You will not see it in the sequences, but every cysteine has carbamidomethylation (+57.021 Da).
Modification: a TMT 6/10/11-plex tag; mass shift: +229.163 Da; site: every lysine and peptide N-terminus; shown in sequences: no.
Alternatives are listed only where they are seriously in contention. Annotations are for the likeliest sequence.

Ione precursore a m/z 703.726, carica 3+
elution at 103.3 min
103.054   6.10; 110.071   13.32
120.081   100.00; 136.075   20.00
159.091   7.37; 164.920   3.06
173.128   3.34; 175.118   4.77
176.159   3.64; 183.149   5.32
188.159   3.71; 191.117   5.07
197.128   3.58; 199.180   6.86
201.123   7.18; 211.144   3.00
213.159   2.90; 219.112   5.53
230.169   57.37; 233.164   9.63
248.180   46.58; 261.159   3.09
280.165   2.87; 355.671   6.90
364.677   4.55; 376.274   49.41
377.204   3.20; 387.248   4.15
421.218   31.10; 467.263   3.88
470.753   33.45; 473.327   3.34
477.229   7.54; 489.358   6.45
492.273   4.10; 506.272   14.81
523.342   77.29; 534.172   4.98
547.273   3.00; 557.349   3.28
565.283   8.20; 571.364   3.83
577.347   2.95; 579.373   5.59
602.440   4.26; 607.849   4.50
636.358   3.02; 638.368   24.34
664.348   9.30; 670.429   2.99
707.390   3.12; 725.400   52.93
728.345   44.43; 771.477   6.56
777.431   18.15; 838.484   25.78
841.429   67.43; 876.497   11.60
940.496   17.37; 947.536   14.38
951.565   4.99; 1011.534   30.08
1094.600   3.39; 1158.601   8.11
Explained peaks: 376.274 [y1]; 523.342 [y2]; 638.368 [y3]; 725.400 [y4]; 838.484 [y5]; 951.565 [y6]; 377.204 [b1]; 565.283 [b3]; 728.345 [b4]; 841.429 [b5]; 940.496 [b6]; 1011.534 [b7]; 1158.601 [b8]; 707.390 [y4-H2O]; 547.273 [b3-H2O]; 664.348 [b4-CH4SO]; 777.431 [b5-CH4SO]; 876.497 [b6-CH4SO]; 947.536 [b7-CH4SO]; 1094.600 [b8-CH4SO]; 173.128 [IS-CO internal]; 191.117 [AF-CO internal]; 201.123 [IS internal]; 213.159 [LV internal]; 219.112 [AF internal]; 233.164 [FI-CO internal]; 261.159 [FI internal]; 120.081 [imm(F)]; 136.075 [imm(Y)]; 230.169 [intact tag]
Match: M[Oxidation]STYLVAFIISDFK (prob. 99%)
Modified residues: oxidation on M1; Chemical formula: C94[13C]8H159N17[15N]2O26S; Theoretical neutral mass: 2108.1633 Da; Backbone bonds with an ion: 12 of 13; Order taken from the database: S2-T3

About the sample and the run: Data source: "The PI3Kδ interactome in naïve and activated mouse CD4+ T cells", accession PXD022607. Taxonomy: Mus musculus. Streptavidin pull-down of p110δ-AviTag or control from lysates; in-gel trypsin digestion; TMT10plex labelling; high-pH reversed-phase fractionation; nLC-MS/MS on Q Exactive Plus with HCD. Conditions of this sample: material: CD4+ T cell blasts; extract: streptavidin affinity purification; mixed: p110δ-AviTag vs control pull-down, unstimulated vs TCR-stimulated. Enzyme: trypsin. The instrument in this experiment was Q Exactive Plus; ions were fragmented by HCD.